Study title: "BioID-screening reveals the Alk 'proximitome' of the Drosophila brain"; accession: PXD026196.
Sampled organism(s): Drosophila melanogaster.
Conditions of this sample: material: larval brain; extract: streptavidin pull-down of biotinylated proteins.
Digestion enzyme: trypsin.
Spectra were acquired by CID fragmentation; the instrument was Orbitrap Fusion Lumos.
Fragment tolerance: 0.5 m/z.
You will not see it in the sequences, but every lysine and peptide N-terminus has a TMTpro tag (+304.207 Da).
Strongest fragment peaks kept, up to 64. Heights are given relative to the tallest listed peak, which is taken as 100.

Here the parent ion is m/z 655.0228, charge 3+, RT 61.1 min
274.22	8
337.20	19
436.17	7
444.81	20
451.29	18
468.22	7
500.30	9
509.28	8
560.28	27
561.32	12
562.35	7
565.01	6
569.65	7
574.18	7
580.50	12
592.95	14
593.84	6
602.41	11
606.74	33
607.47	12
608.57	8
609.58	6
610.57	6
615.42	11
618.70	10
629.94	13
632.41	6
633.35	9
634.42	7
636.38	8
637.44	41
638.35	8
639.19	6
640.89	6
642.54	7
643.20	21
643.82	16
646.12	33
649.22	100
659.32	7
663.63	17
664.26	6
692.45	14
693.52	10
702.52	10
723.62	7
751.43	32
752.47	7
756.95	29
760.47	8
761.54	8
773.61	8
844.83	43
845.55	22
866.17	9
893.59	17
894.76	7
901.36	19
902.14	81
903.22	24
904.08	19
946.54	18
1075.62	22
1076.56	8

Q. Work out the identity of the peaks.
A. y1+ +K = 451.29; y2+ +E = 580.50; y3+ +G = 637.44; y4+ +N = 751.43; y5++ +H = 444.81; y6++ +E = 509.28; y8++ +GE = 602.41; y11++ +VGW = 773.61; b4+ = 760.47; b6+ +GE = 946.54; b7+ +E = 1075.62; b8++ +H = 606.74; b10++ +NG = 692.45; b11++ +E = 756.95; y6-H2O++ or b2-NH3+ = 500.30; precursor-H2O+++ = 649.22; y3+ isotope = 638.35; y4+ isotope = 752.47; b7+ isotope = 1076.56

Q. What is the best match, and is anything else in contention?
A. LVGWGEEHNGEK (very strong)

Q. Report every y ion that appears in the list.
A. y1, y2, y3, y4, y5, y6, y8 and y11.

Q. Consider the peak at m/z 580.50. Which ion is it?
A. The identity of the m/z 580.50 peak is y2+: the last 2 residues (EK), charge 1+.

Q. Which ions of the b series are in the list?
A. b4, b6, b7, b8, b10 and b11.

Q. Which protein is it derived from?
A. RE01730p (Swim, Q7JWQ7), residues 371 to 382.